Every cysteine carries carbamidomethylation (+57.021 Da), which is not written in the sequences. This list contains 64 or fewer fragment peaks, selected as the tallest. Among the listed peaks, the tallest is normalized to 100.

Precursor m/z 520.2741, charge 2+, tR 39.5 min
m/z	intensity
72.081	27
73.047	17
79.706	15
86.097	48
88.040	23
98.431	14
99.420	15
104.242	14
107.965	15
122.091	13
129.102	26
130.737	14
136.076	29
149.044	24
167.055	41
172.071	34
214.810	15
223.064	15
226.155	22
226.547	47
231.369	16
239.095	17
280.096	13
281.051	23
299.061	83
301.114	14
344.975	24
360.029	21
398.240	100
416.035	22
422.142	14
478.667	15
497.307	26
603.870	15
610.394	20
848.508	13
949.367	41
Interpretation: NGEEIVPGPK (0.99)
Mods: none
Molecular formula: C45H74N12O16
Mass error: -0.9 ppm
Share of listed intensity explained: 34%
Bonds covered: 5 of 9
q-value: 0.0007
Protein match: Myosin binding protein C1 (Mybpc1, A0A0G2JUE5)
Measured neutral mass: 1038.534 Da
Residues the ladder does not order: N1-G2, P7-K10
Assignments: 72.081 Imm-V, 86.097 Imm-L/I, 129.102 y_1-H2O, 172.071 b_2, 226.155 y_2-H2O, 301.114 b_3, 398.240 y_4, 497.307 y_5, 610.394 y_6

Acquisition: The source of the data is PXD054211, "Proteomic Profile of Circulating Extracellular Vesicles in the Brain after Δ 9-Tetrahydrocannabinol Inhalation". Species sampled: Rattus norvegicus. CSF EVs isolated by size-exclusion columns, lysed in RIPA, chloroform/methanol precipitated, reduced, alkylated, trypsin digested, C18 desalted; nanoLC-MS/MS on Q Exactive HF-X with HCD, label-free quantitation, triplicate injections. Digest: trypsin. Tandem mass spectra were obtained on Q Exactive HF-X.